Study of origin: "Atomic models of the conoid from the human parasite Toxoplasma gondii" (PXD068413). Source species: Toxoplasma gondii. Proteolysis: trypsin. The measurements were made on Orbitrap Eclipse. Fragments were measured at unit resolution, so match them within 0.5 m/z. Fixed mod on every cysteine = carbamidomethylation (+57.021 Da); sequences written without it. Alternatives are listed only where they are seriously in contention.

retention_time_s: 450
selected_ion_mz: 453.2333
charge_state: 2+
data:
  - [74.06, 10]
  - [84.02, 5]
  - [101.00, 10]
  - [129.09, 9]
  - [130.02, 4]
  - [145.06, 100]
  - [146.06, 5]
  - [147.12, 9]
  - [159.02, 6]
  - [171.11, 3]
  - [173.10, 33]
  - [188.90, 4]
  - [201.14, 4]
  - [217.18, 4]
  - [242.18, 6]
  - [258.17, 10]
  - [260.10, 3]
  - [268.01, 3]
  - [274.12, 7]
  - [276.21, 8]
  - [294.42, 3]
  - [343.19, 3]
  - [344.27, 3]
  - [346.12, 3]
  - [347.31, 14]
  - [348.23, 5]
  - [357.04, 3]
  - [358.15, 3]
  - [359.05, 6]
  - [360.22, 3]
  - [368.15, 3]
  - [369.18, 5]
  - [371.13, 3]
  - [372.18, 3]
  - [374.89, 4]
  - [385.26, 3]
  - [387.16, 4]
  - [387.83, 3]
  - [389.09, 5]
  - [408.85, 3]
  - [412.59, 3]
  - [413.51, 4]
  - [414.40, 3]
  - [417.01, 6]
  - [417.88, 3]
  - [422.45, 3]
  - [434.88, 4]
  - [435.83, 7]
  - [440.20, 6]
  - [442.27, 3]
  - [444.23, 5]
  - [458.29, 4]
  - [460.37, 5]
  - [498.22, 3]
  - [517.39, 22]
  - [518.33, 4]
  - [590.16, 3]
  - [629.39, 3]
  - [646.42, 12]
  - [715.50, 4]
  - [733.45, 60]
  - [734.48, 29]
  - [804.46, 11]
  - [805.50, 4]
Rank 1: TASEGLAEK
Certainty: almost certain, 99%
PTMs: none | Molecular formula: C37H64N10O16 | Calculated monoisotopic mass: 904.4502 Da | Share of listed intensity explained: 68% | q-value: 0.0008 | Protein's organism: Toxoplasma gondii | Precursor neutral mass: 904.452 Da
Peak assignments:
a1 74.06
y1-H2O 129.09
a2 145.06
y1 147.12
b2 173.10
b3-H2O 242.18
y2-H2O 258.17
b3 260.10
y2 276.21
y3 347.31
b4-H2O 371.13
y4-H2O 442.27
y4 460.37
y5 517.39
y5 M+1 518.33
y6-NH3 629.39
y6 646.42
y7-H2O 715.50
y7 733.45
y7 M+1 734.48
y8 804.46
y8 M+1 805.50